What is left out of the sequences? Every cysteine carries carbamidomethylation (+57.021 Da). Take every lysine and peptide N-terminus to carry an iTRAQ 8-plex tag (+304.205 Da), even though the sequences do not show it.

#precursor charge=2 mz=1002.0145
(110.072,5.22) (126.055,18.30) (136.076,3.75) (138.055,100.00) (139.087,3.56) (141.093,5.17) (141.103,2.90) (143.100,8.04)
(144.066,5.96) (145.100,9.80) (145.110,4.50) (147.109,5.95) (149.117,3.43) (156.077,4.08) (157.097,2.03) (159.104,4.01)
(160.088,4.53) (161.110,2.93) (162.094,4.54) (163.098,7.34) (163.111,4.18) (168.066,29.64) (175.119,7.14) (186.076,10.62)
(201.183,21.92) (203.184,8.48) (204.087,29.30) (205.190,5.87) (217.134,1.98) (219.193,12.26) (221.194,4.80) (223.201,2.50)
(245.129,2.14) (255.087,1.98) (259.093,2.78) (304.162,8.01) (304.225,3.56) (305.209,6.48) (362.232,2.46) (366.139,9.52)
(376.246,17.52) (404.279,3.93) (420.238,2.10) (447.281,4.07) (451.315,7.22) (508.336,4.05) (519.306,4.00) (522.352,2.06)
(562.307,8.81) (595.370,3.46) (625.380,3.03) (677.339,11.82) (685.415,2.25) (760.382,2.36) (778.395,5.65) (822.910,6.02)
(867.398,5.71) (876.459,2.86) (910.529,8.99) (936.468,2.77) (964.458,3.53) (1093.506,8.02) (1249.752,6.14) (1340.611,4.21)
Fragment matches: 451.315 -> y_1 +K, 508.336 -> y_2 +G, 595.370 -> y_3 +S, 910.529 -> y_6 +PFA, 376.246 -> b_1 +A, 447.281 -> b_2 +A, 562.307 -> b_3 +D, 677.339 -> b_4 +D, 778.395 -> b_5 +T, 964.458 -> b_6 +W, 1093.506 -> b_7 +E, 760.382 -> b_5-18, 936.468 -> a_6, 305.209 -> whole tag
Leading candidate: AADDTWEPFASGK - secure
Elemental formula: C76[13C]14H135N21[15N]2O28 | Precursor mass error: -5.6 ppm | Share of listed intensity explained: 18% | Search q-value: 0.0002 | Taxon: Homo sapiens | Precursor neutral mass: 2002.014 Da | Residues whose order the peaks leave open: P8-A10

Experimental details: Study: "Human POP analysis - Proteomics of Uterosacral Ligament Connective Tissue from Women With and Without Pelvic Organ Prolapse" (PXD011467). Sample source (organism): Homo sapiens. Recorded for this sample: material: uterosacral ligament connective tissue. The proteins were cleaved with trypsin. Spectra from Q Exactive.